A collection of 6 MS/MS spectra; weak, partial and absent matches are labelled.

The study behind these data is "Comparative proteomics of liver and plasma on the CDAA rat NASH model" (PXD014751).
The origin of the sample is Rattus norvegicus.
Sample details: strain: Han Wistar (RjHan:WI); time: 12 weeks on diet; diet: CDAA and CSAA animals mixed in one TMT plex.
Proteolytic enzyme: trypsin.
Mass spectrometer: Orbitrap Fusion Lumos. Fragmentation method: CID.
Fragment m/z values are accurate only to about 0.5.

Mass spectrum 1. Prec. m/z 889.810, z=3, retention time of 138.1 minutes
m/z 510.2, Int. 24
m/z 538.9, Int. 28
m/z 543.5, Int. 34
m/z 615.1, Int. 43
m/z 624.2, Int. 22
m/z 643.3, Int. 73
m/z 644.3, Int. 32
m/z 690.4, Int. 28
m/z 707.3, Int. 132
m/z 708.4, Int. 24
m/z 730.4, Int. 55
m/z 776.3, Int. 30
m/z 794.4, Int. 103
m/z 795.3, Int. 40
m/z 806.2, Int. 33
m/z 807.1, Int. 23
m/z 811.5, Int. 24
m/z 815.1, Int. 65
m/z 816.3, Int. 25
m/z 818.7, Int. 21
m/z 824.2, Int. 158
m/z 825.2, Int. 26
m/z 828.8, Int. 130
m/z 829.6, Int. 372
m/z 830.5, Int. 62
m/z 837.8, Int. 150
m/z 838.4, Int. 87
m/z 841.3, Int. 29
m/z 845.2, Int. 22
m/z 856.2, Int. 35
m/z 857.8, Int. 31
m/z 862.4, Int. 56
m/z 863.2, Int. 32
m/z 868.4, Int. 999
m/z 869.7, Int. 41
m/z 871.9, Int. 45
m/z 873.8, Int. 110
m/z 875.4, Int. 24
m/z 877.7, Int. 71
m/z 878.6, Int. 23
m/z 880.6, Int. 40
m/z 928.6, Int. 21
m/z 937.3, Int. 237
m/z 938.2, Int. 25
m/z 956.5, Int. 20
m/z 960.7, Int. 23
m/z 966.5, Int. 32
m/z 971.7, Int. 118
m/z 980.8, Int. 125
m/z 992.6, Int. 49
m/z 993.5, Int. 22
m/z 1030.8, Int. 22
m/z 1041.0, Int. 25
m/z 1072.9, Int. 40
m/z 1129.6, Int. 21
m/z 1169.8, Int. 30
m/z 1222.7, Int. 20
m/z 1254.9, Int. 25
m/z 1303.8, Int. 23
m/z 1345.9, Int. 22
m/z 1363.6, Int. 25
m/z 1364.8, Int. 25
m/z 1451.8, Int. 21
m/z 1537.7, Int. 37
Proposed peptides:
1. (tmt)-VTIFGGSAGGTSVSSHVVSPM(ox)SK(tmt) at M+1	90%
Chemical formula: C110[13C]8H194N28[15N]2O37S
Annotation: 543.5 (b3) | 707.3 (y4) | 708.4 (y4 13C) | 794.4 (y5) | 795.3 (y5 13C) | 824.2 (y14^2) | 828.8 (b16-18^2) | 837.8 (b16^2) | 937.3 (b18^2) | 960.7 (y18^2) | 971.7 (b19-18^2) | 980.8 (b19^2) | 992.6 (y7) | 993.5 (y7 13C) | 1129.6 (y8) | 1169.8 (y22^2) | 1303.8 (y10) | 1363.6 (b13) | 1364.8 (b13 13C) | 1537.7 (b15)

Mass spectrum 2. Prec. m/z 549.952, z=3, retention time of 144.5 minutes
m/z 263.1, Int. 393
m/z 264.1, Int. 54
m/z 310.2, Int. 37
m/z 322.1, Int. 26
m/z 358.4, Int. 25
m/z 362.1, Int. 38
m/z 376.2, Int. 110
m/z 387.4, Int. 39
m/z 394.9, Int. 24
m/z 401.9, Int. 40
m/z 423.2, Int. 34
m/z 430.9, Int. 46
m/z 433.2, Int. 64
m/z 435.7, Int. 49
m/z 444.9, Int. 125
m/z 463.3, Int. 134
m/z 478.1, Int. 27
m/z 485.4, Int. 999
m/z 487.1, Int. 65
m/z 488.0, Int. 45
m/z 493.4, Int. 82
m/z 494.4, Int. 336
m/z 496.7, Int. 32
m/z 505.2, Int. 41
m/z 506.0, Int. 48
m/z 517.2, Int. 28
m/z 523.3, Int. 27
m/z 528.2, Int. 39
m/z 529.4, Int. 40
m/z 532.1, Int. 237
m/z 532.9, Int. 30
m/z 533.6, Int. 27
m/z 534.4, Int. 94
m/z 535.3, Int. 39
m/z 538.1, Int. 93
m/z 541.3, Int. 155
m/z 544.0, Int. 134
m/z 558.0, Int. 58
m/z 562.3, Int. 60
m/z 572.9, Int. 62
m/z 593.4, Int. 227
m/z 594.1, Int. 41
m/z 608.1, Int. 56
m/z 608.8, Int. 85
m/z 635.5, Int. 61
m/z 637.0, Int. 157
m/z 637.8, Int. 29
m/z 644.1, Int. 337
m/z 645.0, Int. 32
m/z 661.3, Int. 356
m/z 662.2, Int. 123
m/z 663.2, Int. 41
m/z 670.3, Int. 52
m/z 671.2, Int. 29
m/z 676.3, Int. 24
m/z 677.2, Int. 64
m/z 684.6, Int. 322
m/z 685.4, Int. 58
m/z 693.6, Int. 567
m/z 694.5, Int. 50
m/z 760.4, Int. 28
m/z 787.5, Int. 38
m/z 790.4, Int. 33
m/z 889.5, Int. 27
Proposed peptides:
1. (tmt)-GTEAAGATVVEAVPM(ox)	90%
Chemical formula: C67[13C]4H119N16[15N]O25S
Annotation: 263.1 (y2) | 362.1 (y3) | 433.2 (y4) | 444.9 (b8^2) | 485.4 (b9-18^2) | 494.4 (b9^2) | 517.2 (b3) | 562.3 (y5) | 608.8 (b11^2) | 644.1 (b12^2) | 661.3 (y6) | 662.2 (y6 13C) | 684.6 (b13-18^2) | 693.6 (b13^2) | 760.4 (y7) | 787.5 (b7)

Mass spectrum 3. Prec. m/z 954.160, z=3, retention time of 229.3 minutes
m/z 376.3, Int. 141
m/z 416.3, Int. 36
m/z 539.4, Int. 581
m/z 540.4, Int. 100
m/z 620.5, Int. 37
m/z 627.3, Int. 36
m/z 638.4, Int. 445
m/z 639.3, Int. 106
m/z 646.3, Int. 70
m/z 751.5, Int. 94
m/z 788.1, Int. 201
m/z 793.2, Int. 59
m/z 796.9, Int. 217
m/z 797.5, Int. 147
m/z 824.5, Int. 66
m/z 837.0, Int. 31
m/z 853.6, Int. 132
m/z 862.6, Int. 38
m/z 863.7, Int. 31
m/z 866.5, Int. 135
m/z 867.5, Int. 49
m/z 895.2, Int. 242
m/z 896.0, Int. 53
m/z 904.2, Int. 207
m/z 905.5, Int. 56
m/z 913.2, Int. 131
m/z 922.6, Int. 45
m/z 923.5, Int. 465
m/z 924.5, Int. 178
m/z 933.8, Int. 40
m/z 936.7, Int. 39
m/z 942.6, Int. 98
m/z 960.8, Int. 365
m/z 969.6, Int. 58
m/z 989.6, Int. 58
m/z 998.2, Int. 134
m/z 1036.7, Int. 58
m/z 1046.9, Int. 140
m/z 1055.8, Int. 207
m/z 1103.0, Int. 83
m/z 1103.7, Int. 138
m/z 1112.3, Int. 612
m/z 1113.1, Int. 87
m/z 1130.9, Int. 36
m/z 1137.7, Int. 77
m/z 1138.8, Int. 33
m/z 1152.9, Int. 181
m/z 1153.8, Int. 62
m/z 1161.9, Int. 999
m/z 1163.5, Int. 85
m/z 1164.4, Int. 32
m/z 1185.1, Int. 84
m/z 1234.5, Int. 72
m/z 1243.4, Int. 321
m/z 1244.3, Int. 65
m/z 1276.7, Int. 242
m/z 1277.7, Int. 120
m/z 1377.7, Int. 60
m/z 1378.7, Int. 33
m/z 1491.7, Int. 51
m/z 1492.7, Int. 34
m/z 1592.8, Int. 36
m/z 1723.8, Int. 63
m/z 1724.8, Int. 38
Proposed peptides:
1. (tmt)-SVTEFN(-nh3)GDTITNTMTLGDIVYK(tmt)	60%
Annotation: 376.3 (y1) | 416.3 (b2) | 539.4 (y2) | 540.4 (y2 13C) | 620.5 (y3-18) | 638.4 (y3) | 639.3 (y3 13C) | 646.3 (b4) | 751.5 (y4) | 788.1 (b13-18^2) | 793.2 (y12^2) | 796.9 (b13^2) | 853.6 (b14-18^2) | 862.6 (b14^2) | 866.5 (y5) | 867.5 (y5 13C) | 904.2 (b15-18^2) | 905.5 (y6-18) | 913.2 (b15^2) | 923.5 (y6) | 924.5 (y6 13C) | 960.8 (b16-18^2) | 969.6 (b16^2) | 998.2 (b17^2) | 1036.7 (y7) | 1055.8 (b18^2) | 1103.0 (b19-18^2) | 1112.3 (b19^2) | 1137.7 (y8) | 1138.8 (y8 13C) | 1161.9 (b20^2) | 1163.5 (b9) | 1164.4 (b9 13C) | 1243.4 (b21^2) | 1276.7 (b10) | 1277.7 (b10 13C) | 1377.7 (b11) | 1378.7 (b11 13C) | 1491.7 (b12) | 1492.7 (b12 13C) | 1592.8 (b13) | 1723.8 (b14) | 1724.8 (b14 13C)

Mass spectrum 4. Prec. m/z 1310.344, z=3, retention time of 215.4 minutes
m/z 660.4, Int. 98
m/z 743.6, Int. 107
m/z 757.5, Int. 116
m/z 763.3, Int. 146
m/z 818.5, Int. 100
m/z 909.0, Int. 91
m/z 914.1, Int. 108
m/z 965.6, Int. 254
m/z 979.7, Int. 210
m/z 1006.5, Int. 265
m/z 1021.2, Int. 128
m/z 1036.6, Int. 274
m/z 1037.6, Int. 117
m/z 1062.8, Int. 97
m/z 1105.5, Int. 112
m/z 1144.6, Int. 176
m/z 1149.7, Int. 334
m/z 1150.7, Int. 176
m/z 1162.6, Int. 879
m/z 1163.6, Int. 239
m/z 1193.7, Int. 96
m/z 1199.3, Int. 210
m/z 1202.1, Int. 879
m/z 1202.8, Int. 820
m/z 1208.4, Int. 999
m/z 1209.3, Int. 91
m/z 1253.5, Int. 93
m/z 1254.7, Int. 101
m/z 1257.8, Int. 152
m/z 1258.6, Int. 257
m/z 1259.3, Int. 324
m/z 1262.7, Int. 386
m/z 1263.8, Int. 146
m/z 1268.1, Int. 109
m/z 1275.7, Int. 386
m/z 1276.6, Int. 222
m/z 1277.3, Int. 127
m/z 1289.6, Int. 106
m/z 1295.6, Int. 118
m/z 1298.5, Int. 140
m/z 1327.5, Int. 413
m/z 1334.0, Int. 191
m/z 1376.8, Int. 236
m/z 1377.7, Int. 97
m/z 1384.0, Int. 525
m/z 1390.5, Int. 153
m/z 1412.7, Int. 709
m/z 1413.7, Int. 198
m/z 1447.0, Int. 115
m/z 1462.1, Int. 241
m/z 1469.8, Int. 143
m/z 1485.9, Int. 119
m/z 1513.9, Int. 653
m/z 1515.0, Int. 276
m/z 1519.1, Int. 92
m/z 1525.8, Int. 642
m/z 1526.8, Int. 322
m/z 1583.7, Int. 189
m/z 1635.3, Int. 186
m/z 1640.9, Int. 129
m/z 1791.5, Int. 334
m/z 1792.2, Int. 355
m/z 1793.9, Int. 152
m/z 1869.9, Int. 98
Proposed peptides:
1. (tmt)-LSTETGFALLGGHPSFLTTQDIHLGVNESLTDTAR at M+1	95%
Chemical formula: C170[13C]4H276N45[15N]O57
Annotation: 660.4 (b4) | 757.5 (b13^2) | 763.3 (y7 or y14^2) | 818.5 (b6) | 965.6 (b7) | 979.7 (b17^2) | 1006.5 (y9) | 1021.2 (b18-18^2) | 1036.6 (b8) | 1037.6 (b8 13C) | 1105.5 (y10) | 1144.6 (y11-18 or b20^2) | 1149.7 (b9) | 1150.7 (b9 13C) | 1162.6 (y11) | 1163.6 (y11 13C) | 1199.3 (y22-18^2) | 1202.1 (b21^2) | 1208.4 (y22^2) | 1257.8 (y12-18) | 1258.6 (y12-17 or b22^2) | 1262.7 (b10) | 1263.8 (b10 13C) | 1275.7 (y12) | 1327.5 (b23^2) | 1334.0 (y25^2) | 1376.8 (b12) | 1377.7 (b12 13C) | 1384.0 (b24^2) | 1390.5 (y26^2) | 1412.7 (y13) | 1413.7 (y13 13C) | 1447.0 (y27^2) | 1462.1 (b26^2) | 1485.9 (a13) | 1513.9 (b13) | 1515.0 (b13 13C) | 1519.1 (b27^2) | 1525.8 (y14) | 1526.8 (y14 13C) | 1635.3 (y31^2) | 1640.9 (y15) | 1791.5 (b32^2) | 1869.9 (y17)

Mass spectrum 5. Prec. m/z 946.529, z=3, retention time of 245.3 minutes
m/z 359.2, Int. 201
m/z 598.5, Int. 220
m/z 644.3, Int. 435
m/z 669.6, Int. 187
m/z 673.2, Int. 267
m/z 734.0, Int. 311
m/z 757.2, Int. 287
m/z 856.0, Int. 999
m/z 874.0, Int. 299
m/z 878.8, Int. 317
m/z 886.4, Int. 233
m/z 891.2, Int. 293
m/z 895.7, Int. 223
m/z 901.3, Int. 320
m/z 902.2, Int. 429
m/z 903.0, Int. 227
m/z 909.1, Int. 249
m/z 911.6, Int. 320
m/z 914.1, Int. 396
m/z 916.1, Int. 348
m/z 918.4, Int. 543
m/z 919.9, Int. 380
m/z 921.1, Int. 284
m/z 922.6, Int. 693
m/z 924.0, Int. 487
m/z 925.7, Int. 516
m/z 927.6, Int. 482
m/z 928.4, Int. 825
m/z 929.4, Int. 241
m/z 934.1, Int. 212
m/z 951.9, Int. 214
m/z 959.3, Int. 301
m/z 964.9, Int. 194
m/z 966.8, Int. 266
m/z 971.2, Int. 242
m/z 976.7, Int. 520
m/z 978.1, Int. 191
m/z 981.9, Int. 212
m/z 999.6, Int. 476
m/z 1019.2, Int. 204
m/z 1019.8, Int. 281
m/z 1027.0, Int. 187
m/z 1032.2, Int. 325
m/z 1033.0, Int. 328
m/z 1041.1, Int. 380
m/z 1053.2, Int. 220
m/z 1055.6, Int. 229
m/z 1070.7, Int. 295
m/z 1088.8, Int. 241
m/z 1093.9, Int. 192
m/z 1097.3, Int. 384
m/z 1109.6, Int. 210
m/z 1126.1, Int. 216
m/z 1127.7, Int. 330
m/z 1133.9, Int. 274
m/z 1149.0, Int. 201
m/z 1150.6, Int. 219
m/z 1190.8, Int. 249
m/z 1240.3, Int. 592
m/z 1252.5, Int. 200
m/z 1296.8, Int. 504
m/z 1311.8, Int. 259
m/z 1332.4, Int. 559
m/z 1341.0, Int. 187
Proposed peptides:
1. (tmt)-LLAAAC(cam)QLQLN(deam)GNLQLELGEVLAR	65%
2. (tmt)-LLAAAC(cam)QLQLNGN(deam)LQLELGEVLAR	15%
These differ only in where the modification sits.
Annotation (best match): 359.2 (y3) | 598.5 (b4) | 644.3 (y6) | 757.2 (y7) | 856.0 (b14^2) | 886.4 (y8) | 919.9 (b15^2) | 976.7 (b16^2) | 999.6 (y9) | 1032.2 (b17-18^2) | 1041.1 (b17^2) | 1070.7 (b8) | 1088.8 (b18-18^2) | 1109.6 (y10-18) | 1126.1 (b19^2) | 1127.7 (y10) | 1190.8 (b20^2) | 1240.3 (b21^2) | 1296.8 (b22^2) | 1311.8 (b10) | 1332.4 (b23^2)

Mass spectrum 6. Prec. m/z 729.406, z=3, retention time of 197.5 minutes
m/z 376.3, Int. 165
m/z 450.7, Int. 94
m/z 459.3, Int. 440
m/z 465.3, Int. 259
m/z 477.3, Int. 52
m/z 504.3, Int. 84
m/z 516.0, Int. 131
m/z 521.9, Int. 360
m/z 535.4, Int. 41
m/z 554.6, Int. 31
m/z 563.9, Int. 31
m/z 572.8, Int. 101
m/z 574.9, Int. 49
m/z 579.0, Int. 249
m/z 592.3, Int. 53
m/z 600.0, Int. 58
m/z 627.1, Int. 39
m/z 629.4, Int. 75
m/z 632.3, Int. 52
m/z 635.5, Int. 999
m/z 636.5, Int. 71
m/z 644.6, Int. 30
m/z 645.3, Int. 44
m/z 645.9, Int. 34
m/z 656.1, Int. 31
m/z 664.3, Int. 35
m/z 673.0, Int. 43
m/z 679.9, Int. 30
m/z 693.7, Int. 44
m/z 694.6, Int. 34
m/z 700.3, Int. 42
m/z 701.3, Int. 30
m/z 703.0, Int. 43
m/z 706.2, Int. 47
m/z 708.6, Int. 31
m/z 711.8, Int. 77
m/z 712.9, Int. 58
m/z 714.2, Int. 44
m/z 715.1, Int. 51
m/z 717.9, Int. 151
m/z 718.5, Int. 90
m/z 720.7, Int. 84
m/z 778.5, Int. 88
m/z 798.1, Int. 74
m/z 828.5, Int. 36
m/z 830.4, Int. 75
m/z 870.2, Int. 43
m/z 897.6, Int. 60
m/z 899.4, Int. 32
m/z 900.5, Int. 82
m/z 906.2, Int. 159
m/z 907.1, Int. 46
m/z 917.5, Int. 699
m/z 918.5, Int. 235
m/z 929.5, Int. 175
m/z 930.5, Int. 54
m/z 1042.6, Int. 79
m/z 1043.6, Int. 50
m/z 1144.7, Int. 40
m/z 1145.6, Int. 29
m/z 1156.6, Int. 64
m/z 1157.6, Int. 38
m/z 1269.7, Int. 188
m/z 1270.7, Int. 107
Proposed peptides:
1. (tmt)-DGSIDLVINLPNNN(deam)TK(tmt)	90%
2. (tmt)-DGSIDLVINLPNN(deam)NTK(tmt)	5%
These differ only in where the modification sits.
Chemical formula: C89[13C]8H162N22[15N]2O32
Annotation (best match): 376.3 (y1) | 459.3 (y6^2 or y2-18) | 465.3 (b7^2) | 477.3 (y2) | 516.0 (y7^2) | 521.9 (b8^2) | 572.8 (y8^2) | 579.0 (b9^2) | 592.3 (y3) | 629.4 (y9^2) | 635.5 (b10^2) | 798.1 (b13^2) | 830.4 (b6) | 899.4 (y6-18) | 900.5 (y6-17) | 906.2 (b15^2) | 917.5 (y6) | 918.5 (y6 13C) | 929.5 (b7) | 930.5 (b7 13C) | 1042.6 (b8) | 1043.6 (b8 13C) | 1144.7 (y8) | 1145.6 (y8 13C) | 1156.6 (b9) | 1157.6 (b9 13C) | 1269.7 (b10) | 1270.7 (b10 13C)